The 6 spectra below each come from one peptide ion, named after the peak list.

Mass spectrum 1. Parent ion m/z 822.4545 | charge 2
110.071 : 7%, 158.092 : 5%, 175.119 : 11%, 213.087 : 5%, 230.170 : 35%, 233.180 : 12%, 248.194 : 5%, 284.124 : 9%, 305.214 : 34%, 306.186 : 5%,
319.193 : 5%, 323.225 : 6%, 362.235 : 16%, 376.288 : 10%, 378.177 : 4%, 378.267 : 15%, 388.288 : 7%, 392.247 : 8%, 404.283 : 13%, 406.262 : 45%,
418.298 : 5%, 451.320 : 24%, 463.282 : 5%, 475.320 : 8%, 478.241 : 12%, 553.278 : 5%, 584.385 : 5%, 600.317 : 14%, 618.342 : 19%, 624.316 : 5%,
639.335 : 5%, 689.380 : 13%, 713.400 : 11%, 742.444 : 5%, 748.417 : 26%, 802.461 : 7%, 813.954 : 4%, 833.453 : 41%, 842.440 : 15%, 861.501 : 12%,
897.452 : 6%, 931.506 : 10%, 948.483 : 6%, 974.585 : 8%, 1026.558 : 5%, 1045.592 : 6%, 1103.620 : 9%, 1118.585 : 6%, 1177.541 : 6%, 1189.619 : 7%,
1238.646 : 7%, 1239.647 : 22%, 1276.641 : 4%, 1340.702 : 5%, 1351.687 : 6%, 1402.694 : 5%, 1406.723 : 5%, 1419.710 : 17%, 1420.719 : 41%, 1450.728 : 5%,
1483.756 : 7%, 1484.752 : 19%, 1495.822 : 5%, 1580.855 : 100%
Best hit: [+304.2071]-TPDAIELC[+45.9877]K[+304.2071]
Conf.: fairly high
Source protein: Acetyl-coenzyme A transporter 1 (Slc33a1, Q99J27)
Measured neutral mass: 1642.894 Da
Peak assignments:
110.071 : 7% ?, 158.092 : 5% ?, 175.119 : 11% ?, 213.087 : 5% ?, 230.170 : 35% ?, 233.180 : 12% ?, 248.194 : 5% ?, 284.124 : 9% internal-PDA, 305.214 : 34% intact tag, 306.186 : 5% ?,
319.193 : 5% ?, 323.225 : 6% ?, 362.235 : 16% ?, 376.288 : 10% ?, 378.177 : 4% ?, 378.267 : 15% a1, 388.288 : 7% ?, 392.247 : 8% ?, 404.283 : 13% ?, 406.262 : 45% b1,
418.298 : 5% ?, 451.320 : 24% y1, 463.282 : 5% ?, 475.320 : 8% a2, 478.241 : 12% ?, 553.278 : 5% ?, 584.385 : 5% ?, 600.317 : 14% y2, 618.342 : 19% b3, 624.316 : 5% ?,
639.335 : 5% internal-PDAIEL, 689.380 : 13% b4, 713.400 : 11% y3, 742.444 : 5% ?, 748.417 : 26% ?, 802.461 : 7% b5, 813.954 : 4% ?, 833.453 : 41% ?, 842.440 : 15% y4, 861.501 : 12% ?,
897.452 : 6% ?, 931.506 : 10% b6, 948.483 : 6% ?, 974.585 : 8% ?, 1026.558 : 5% y6, 1045.592 : 6% ?, 1103.620 : 9% ?, 1118.585 : 6% ?, 1177.541 : 6% ?, 1189.619 : 7% ?,
1238.646 : 7% y8, 1239.647 : 22% ?, 1276.641 : 4% ?, 1340.702 : 5% ?, 1351.687 : 6% ?, 1402.694 : 5% ?, 1406.723 : 5% ?, 1419.710 : 17% ?, 1420.719 : 41% ?, 1450.728 : 5% ?,
1483.756 : 7% ?, 1484.752 : 19% ?, 1495.822 : 5% ?, 1580.855 : 100% ?

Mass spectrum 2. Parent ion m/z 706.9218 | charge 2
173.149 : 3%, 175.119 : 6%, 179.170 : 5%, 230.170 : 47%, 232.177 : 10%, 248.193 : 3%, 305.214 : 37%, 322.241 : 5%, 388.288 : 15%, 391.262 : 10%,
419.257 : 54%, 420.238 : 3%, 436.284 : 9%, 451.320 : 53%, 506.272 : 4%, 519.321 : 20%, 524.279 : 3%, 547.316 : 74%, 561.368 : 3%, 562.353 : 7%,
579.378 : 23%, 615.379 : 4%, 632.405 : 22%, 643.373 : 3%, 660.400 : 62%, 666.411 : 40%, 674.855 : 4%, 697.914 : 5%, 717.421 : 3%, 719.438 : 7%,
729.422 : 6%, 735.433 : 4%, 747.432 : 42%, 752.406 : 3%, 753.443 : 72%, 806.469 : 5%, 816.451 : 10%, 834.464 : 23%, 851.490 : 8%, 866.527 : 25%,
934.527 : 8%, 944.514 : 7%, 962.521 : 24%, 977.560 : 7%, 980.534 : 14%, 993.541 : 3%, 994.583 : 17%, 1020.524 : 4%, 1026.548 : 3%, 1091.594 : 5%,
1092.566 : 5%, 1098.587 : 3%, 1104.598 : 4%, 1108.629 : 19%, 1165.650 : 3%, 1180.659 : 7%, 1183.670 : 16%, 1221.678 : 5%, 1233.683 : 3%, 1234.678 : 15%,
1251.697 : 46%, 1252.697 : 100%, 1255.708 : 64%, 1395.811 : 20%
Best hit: (+304.21)-NQLSSQK(+304.21)
Conf.: high
Mods: a TMTpro tag on the N-terminus and a TMTpro tag on K7
Intensity explained: 59%
Backbone bonds with an ion: 6 of 6
Source protein: Sialin (Slc17a5, Q8BN82)
Measured neutral mass: 1411.829 Da
Order taken from the database: none
Peak assignments:
173.149 : 3% ?, 175.119 : 6% ?, 179.170 : 5% ?, 230.170 : 47% ?, 232.177 : 10% ?, 248.193 : 3% ?, 305.214 : 37% intact tag, 322.241 : 5% ?, 388.288 : 15% ?, 391.262 : 10% a1,
419.257 : 54% b1, 420.238 : 3% ?, 436.284 : 9% ?, 451.320 : 53% y1, 506.272 : 4% ?, 519.321 : 20% a2, 524.279 : 3% ?, 547.316 : 74% b2, 561.368 : 3% y2-H2O, 562.353 : 7% y2-NH3,
579.378 : 23% y2, 615.379 : 4% ?, 632.405 : 22% a3, 643.373 : 3% b3-NH3, 660.400 : 62% b3, 666.411 : 40% y3, 674.855 : 4% ?, 697.914 : 5% p-H2O²⁺, 717.421 : 3% ?, 719.438 : 7% a4,
729.422 : 6% b4-H2O, 735.433 : 4% y4-H2O, 747.432 : 42% b4, 752.406 : 3% ?, 753.443 : 72% y4, 806.469 : 5% a5, 816.451 : 10% b5-H2O, 834.464 : 23% b5, 851.490 : 8% ?, 866.527 : 25% y5,
934.527 : 8% a6, 944.514 : 7% b6-H2O, 962.521 : 24% b6, 977.560 : 7% y6-NH3, 980.534 : 14% ?, 993.541 : 3% ?, 994.583 : 17% y6, 1020.524 : 4% ?, 1026.548 : 3% ?, 1091.594 : 5% ?,
1092.566 : 5% ?, 1098.587 : 3% ?, 1104.598 : 4% ?, 1108.629 : 19% ?, 1165.650 : 3% ?, 1180.659 : 7% ?, 1183.670 : 16% ?, 1221.678 : 5% ?, 1233.683 : 3% ?, 1234.678 : 15% ?,
1251.697 : 46% ?, 1252.697 : 100% ?, 1255.708 : 64% ?, 1395.811 : 20% ?

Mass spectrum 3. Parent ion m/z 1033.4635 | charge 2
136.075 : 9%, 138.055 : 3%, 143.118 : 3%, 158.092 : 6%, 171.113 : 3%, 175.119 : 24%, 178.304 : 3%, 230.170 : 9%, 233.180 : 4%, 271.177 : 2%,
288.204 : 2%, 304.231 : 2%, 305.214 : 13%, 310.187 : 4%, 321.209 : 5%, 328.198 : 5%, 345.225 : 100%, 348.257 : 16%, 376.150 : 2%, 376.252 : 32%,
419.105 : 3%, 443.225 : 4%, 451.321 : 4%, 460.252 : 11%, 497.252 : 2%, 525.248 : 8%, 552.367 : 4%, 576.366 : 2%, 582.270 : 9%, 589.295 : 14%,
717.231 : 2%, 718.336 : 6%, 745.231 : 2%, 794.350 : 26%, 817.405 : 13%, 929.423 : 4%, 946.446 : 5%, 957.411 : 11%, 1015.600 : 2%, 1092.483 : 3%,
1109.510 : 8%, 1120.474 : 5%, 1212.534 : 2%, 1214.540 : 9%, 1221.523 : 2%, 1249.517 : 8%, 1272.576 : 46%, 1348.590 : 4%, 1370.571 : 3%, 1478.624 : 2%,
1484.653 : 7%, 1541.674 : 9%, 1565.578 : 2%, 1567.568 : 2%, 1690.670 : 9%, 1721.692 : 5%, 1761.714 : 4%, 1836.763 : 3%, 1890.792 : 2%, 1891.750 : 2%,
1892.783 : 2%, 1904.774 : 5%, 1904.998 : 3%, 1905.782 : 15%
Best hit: [+304.2071]-AC[+45.9877]GPDYYEVEEDGIR
Conf.: fairly high
Source protein: Epidermal growth factor receptor (Egfr, Q01279)
Measured neutral mass: 2064.912 Da
Peak assignments:
136.075 : 9% immonium Y, 138.055 : 3% ?, 143.118 : 3% internal-GI-CO, 158.092 : 6% y1-NH3, 171.113 : 3% internal-GI, 175.119 : 24% y1, 178.304 : 3% ?, 230.170 : 9% ?, 233.180 : 4% ?, 271.177 : 2% y2-NH3,
288.204 : 2% y2, 304.231 : 2% ?, 305.214 : 13% intact tag, 310.187 : 4% ?, 321.209 : 5% ?, 328.198 : 5% y3-NH3, 345.225 : 100% y3, 348.257 : 16% a1, 376.150 : 2% internal-PDY, 376.252 : 32% b1,
419.105 : 3% internal-C[+45.9877]GPD, 443.225 : 4% y4-NH3, 451.321 : 4% ?, 460.252 : 11% y4, 497.252 : 2% a2, 525.248 : 8% b2, 552.367 : 4% ?, 576.366 : 2% ?, 582.270 : 9% b3, 589.295 : 14% y5,
717.231 : 2% ?, 718.336 : 6% y6, 745.231 : 2% ?, 794.350 : 26% b5, 817.405 : 13% y7, 929.423 : 4% y8-NH3, 946.446 : 5% y8, 957.411 : 11% b6, 1015.600 : 2% ?, 1092.483 : 3% y9-NH3,
1109.510 : 8% y9, 1120.474 : 5% b7, 1212.534 : 2% ?, 1214.540 : 9% ?, 1221.523 : 2% a8, 1249.517 : 8% b8, 1272.576 : 46% y10, 1348.590 : 4% b9, 1370.571 : 3% y11-NH3, 1478.624 : 2% ?,
1484.653 : 7% y12, 1541.674 : 9% y13, 1565.578 : 2% ?, 1567.568 : 2% ?, 1690.670 : 9% y14, 1721.692 : 5% b12, 1761.714 : 4% ?, 1836.763 : 3% ?, 1890.792 : 2% ?, 1891.750 : 2% ?,
1892.783 : 2% ?, 1904.774 : 5% ?, 1904.998 : 3% ?, 1905.782 : 15% ?

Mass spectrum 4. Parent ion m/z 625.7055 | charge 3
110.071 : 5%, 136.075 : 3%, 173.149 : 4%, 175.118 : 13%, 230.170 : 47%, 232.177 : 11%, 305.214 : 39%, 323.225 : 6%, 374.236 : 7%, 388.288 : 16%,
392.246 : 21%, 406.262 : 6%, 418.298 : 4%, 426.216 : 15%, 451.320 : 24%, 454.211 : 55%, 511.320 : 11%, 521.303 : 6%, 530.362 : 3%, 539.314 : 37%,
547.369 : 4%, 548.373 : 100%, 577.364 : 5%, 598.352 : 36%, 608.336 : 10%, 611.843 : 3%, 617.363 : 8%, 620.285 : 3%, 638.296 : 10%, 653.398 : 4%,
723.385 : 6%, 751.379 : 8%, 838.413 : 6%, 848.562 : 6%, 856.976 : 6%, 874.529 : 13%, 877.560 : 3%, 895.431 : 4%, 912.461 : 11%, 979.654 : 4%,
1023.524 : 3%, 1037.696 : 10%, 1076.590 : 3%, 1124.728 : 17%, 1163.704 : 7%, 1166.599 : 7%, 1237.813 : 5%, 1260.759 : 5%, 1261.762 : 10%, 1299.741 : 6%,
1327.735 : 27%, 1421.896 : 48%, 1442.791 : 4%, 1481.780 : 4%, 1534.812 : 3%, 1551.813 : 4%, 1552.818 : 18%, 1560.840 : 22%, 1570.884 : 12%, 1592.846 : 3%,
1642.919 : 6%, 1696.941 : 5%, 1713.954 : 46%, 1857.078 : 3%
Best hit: [+304.2071]-C[+45.9877]PSLSGK[+304.2071]PK[+304.2071]
Conf.: fairly high
Source protein: Caspase-8 (Casp8, O89110)
Measured neutral mass: 1874.095 Da
Peak assignments:
110.071 : 5% ?, 136.075 : 3% ?, 173.149 : 4% ?, 175.118 : 13% ?, 230.170 : 47% ?, 232.177 : 11% ?, 305.214 : 39% intact tag, 323.225 : 6% ?, 374.236 : 7% ?, 388.288 : 16% ?,
392.246 : 21% ?, 406.262 : 6% ?, 418.298 : 4% ?, 426.216 : 15% a1, 451.320 : 24% y1, 454.211 : 55% b1, 511.320 : 11% ?, 521.303 : 6% ?, 530.362 : 3% y2-H2O, 539.314 : 37% ?,
547.369 : 4% ?, 548.373 : 100% y2, 577.364 : 5% internal-SGK[+304.2071], 598.352 : 36% ?, 608.336 : 10% ?, 611.843 : 3% ?, 617.363 : 8% ?, 620.285 : 3% b3-H2O, 638.296 : 10% b3, 653.398 : 4% ?,
723.385 : 6% a4, 751.379 : 8% b4, 838.413 : 6% b5, 848.562 : 6% ?, 856.976 : 6% ?, 874.529 : 13% internal-PSLSGK[+304.2071], 877.560 : 3% ?, 895.431 : 4% b6, 912.461 : 11% ?, 979.654 : 4% ?,
1023.524 : 3% ?, 1037.696 : 10% y4, 1076.590 : 3% ?, 1124.728 : 17% y5, 1163.704 : 7% ?, 1166.599 : 7% ?, 1237.813 : 5% y6, 1260.759 : 5% ?, 1261.762 : 10% ?, 1299.741 : 6% a7,
1327.735 : 27% b7, 1421.896 : 48% y8, 1442.791 : 4% ?, 1481.780 : 4% ?, 1534.812 : 3% ?, 1551.813 : 4% ?, 1552.818 : 18% ?, 1560.840 : 22% ?, 1570.884 : 12% ?, 1592.846 : 3% ?,
1642.919 : 6% ?, 1696.941 : 5% ?, 1713.954 : 46% ?, 1857.078 : 3% ?

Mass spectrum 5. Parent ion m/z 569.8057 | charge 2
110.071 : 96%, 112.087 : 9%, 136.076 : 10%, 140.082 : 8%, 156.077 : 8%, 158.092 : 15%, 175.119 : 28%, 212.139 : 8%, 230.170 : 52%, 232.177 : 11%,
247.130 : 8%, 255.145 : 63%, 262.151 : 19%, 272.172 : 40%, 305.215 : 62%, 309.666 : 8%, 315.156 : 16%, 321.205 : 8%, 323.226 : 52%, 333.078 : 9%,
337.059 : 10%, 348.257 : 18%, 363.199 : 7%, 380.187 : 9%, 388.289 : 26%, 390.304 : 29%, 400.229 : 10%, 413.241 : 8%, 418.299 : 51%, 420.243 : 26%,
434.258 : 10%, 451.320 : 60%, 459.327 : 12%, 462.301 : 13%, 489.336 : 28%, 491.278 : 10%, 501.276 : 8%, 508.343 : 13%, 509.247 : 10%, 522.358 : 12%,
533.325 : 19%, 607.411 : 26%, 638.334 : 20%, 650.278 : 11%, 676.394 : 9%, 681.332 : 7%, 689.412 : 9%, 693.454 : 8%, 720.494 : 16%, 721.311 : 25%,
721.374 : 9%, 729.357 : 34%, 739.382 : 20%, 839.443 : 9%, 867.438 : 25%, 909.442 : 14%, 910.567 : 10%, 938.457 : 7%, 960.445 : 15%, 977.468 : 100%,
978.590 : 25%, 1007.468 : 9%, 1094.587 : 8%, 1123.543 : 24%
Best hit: [+304.2071]-IAC[+45.9877]TQPR
Conf.: fairly high
Measured neutral mass: 1137.597 Da
Peak assignments:
110.071 : 96% ?, 112.087 : 9% immonium R-NH3, 136.076 : 10% ?, 140.082 : 8% ?, 156.077 : 8% ?, 158.092 : 15% y1-NH3, 175.119 : 28% y1, 212.139 : 8% ?, 230.170 : 52% ?, 232.177 : 11% ?,
247.130 : 8% ?, 255.145 : 63% y2-NH3, 262.151 : 19% ?, 272.172 : 40% y2, 305.215 : 62% intact tag, 309.666 : 8% ?, 315.156 : 16% ?, 321.205 : 8% ?, 323.226 : 52% ?, 333.078 : 9% ?,
337.059 : 10% ?, 348.257 : 18% ?, 363.199 : 7% ?, 380.187 : 9% ?, 388.289 : 26% ?, 390.304 : 29% a1, 400.229 : 10% y3, 413.241 : 8% ?, 418.299 : 51% b1, 420.243 : 26% ?,
434.258 : 10% ?, 451.320 : 60% ?, 459.327 : 12% ?, 462.301 : 13% ?, 489.336 : 28% b2, 491.278 : 10% ?, 501.276 : 8% y4, 508.343 : 13% ?, 509.247 : 10% ?, 522.358 : 12% ?,
533.325 : 19% ?, 607.411 : 26% ?, 638.334 : 20% b3, 650.278 : 11% y5, 676.394 : 9% ?, 681.332 : 7% ?, 689.412 : 9% ?, 693.454 : 8% ?, 720.494 : 16% ?, 721.311 : 25% y6,
721.374 : 9% b4-H2O, 729.357 : 34% ?, 739.382 : 20% b4, 839.443 : 9% a5, 867.438 : 25% b5, 909.442 : 14% ?, 910.567 : 10% ?, 938.457 : 7% ?, 960.445 : 15% ?, 977.468 : 100% ?,
978.590 : 25% ?, 1007.468 : 9% ?, 1094.587 : 8% ?, 1123.543 : 24% ?

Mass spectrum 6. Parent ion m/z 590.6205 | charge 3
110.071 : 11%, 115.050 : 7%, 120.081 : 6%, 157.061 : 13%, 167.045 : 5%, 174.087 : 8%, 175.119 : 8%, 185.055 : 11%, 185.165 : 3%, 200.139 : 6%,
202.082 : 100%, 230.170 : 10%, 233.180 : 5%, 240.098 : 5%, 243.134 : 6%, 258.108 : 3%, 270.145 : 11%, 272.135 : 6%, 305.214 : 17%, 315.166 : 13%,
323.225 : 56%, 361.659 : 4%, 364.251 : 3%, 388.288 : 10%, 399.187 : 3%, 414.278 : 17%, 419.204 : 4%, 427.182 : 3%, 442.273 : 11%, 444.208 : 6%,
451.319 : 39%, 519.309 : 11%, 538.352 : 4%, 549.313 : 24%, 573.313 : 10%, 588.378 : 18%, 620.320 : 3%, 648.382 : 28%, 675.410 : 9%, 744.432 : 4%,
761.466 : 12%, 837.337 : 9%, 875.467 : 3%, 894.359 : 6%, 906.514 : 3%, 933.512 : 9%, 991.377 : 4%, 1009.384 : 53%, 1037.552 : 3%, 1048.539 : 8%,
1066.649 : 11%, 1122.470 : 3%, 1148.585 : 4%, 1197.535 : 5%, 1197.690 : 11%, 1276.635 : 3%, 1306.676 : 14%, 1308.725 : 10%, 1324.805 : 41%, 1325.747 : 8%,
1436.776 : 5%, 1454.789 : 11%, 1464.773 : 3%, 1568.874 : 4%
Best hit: [+304.2071]-HMC[+45.9877]DGDIVIFNR
Conf.: fairly high
Source protein: DNA-directed RNA polymerase II subunit RPB1 (Polr2a, P08775)
Measured neutral mass: 1768.840 Da
Peak assignments:
110.071 : 11% immonium H, 115.050 : 7% ?, 120.081 : 6% immonium F, 157.061 : 13% ?, 167.045 : 5% ?, 174.087 : 8% ?, 175.119 : 8% y1, 185.055 : 11% ?, 185.165 : 3% ?, 200.139 : 6% ?,
202.082 : 100% ?, 230.170 : 10% ?, 233.180 : 5% ?, 240.098 : 5% ?, 243.134 : 6% ?, 258.108 : 3% ?, 270.145 : 11% ?, 272.135 : 6% y2-NH3, 305.214 : 17% intact tag, 315.166 : 13% ?,
323.225 : 56% ?, 361.659 : 4% b3²⁺, 364.251 : 3% ?, 388.288 : 10% ?, 399.187 : 3% ?, 414.278 : 17% a1, 419.204 : 4% y3-NH3, 427.182 : 3% ?, 442.273 : 11% b1, 444.208 : 6% ?,
451.319 : 39% ?, 519.309 : 11% ?, 538.352 : 4% ?, 549.313 : 24% y4, 573.313 : 10% b2, 588.378 : 18% ?, 620.320 : 3% ?, 648.382 : 28% y5, 675.410 : 9% ?, 744.432 : 4% y6-NH3,
761.466 : 12% y6, 837.337 : 9% b4, 875.467 : 3% ?, 894.359 : 6% b5, 906.514 : 3% ?, 933.512 : 9% y8, 991.377 : 4% b6-H2O, 1009.384 : 53% b6, 1037.552 : 3% ?, 1048.539 : 8% y9,
1066.649 : 11% ?, 1122.470 : 3% b7, 1148.585 : 4% ?, 1197.535 : 5% y10, 1197.690 : 11% ?, 1276.635 : 3% ?, 1306.676 : 14% ?, 1308.725 : 10% ?, 1324.805 : 41% ?, 1325.747 : 8% ?,
1436.776 : 5% ?, 1454.789 : 11% ?, 1464.773 : 3% ?, 1568.874 : 4% ?

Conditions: The biological source of the sample is Mus musculus. Digest: trypsin. Measured on Orbitrap Fusion Lumos.